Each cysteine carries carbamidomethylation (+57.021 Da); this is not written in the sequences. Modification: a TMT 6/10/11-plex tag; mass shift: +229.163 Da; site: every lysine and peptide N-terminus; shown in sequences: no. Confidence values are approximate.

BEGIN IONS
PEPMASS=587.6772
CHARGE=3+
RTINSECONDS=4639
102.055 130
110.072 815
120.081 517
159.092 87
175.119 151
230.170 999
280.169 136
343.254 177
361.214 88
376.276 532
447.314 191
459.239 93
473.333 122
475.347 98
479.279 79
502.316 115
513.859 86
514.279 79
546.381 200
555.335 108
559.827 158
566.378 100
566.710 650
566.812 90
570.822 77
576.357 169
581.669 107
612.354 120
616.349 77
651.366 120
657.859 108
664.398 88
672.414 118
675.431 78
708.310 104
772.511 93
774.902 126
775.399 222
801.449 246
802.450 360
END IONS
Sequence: LDRLEETVQ(deam)AK
Probability correct: 0.99
Mods: deamidation on Q9; Precursor error: +0.7 ppm; Cleavages seen: 5 of 10; Protein: Coronin-1A (Coro1a, O89053); Location: 451-461; Residues whose order the peaks leave open: D2-T7
Ion assignments:
102.055 imm(E)
230.170 cleaved tag
280.169 y3-NH3++
343.254 b1
376.276 y1
447.314 y2
576.357 y3
581.669 parent-H2O+++
657.859 b9++
675.431 y4

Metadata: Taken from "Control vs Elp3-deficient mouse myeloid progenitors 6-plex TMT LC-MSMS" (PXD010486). The sample was obtained from Mus musculus. Sample conditions: material: bone marrow myeloid progenitor cells (Lineage- Sca1- Kit+); genotypes mixed: control (Elp3 floxed) and Elp3-deficient (Elp3 floxed vav-iCre), 3 each. The proteins were cleaved with trypsin. Spectra from Q Exactive.